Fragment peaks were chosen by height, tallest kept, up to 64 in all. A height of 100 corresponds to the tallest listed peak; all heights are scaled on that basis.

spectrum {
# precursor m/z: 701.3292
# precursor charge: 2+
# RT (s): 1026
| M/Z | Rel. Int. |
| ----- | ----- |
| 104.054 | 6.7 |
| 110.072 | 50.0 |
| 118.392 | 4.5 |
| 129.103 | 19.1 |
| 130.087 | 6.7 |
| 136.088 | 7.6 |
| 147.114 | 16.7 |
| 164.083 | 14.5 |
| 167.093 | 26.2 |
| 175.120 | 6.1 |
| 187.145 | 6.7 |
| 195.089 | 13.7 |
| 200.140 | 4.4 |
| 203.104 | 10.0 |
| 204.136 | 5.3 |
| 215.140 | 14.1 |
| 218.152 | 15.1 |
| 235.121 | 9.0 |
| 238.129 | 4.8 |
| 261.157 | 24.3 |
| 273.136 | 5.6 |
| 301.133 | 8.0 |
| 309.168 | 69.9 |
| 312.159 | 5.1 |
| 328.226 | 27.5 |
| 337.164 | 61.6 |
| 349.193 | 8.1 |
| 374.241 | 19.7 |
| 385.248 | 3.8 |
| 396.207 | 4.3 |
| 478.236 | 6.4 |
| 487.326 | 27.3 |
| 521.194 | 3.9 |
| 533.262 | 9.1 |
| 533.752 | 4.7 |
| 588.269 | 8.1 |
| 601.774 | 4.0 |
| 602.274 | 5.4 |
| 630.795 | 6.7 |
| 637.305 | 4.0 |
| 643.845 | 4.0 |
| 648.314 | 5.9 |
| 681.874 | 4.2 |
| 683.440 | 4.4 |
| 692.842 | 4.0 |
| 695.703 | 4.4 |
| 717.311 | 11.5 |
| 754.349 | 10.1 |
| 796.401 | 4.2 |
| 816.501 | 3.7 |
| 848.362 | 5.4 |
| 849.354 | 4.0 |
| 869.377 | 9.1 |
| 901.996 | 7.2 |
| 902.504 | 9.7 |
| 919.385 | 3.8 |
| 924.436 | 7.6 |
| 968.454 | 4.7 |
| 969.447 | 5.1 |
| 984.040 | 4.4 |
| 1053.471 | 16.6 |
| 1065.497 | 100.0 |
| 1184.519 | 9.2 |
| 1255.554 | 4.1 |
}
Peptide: AAGHPVDFEEMAK
Est. probability: 0.99
PTMs: none
Elemental formula: C61H92N16O20S
Monoisotopic mass: 1400.6395 Da
Mass error: +3.1 ppm
Neutral mass: 1400.644 Da
Stretches of unproven order: A1-H4, F8-E9
Marked peaks: y(1) +K (147.114), y(2) +A (218.152), y(3) +M (349.193), y(4) +E (478.236), y(6) +FE (754.349), y(7) +D (869.377), y(8) +V (968.454), y(9) +P (1065.497), b(4) (337.164), b(7) +PVD (648.314), b(9) +FE (924.436), b(10) +E (1053.471), b(11) +M (1184.519), b(12) +A (1255.554), y(1)-H2O (129.103), y(1)-NH3 (130.087), y(2)-H2O (200.140), a(4) (309.168), int(GH-CO) (167.093), int(GH) (195.089), int(HP) (235.121), int(PVD) (312.159), int(DFEE) (521.194), int(PVDFE) (588.269), int(PVDFEE) (717.311), immonium M (104.054), immonium H (110.072)

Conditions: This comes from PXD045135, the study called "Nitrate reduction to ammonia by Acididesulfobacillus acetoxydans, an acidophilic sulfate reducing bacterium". Sample species: Acididesulfobacillus acetoxydans. Sample conditions: strain: DSM 29876; material: cells; medium: anoxic basal medium with glycerol and yeast extract; time: mid-exponential phase; treatment: sulfate as electron acceptor (20 mM sulfate). Proteolysis was carried out with trypsin. Spectra from Orbitrap Exploris 480, fragmentation method HCD.